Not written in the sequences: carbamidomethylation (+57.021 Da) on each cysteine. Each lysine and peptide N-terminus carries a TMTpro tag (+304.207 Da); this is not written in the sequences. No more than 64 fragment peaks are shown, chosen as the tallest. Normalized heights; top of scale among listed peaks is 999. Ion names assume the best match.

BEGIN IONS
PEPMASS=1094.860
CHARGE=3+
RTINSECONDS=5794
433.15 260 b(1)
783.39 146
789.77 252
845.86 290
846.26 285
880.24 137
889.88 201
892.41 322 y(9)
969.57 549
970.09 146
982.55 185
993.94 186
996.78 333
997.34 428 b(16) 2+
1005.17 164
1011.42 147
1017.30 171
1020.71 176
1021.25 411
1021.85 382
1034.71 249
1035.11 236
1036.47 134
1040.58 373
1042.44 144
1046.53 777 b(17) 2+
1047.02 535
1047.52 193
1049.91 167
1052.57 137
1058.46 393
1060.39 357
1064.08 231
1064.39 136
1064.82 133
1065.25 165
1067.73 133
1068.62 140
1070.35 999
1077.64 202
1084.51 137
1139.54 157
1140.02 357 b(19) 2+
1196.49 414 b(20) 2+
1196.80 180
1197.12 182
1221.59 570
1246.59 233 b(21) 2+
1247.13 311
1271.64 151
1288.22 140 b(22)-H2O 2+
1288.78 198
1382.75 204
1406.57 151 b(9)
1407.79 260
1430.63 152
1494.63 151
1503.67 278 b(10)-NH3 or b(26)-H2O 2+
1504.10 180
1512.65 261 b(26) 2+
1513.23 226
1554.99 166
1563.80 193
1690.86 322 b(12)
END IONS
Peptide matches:
1) QYGTYSECINGLSSGAVDALTTDDSILAG (confidence 60%)

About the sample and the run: Species: Streptomyces formicae. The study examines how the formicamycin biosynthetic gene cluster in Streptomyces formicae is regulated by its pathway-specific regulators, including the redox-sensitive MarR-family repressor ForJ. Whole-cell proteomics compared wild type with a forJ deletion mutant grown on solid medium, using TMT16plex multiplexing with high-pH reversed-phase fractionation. Sample details: material: whole-cell biomass; medium: SFM agar; time: 5 days growth. Peptides were produced with trypsin as the protease. For these measurements the instrument was Orbitrap Eclipse and fragmentation was done by CID. The fragment scans are low resolution (about ±0.5 m/z).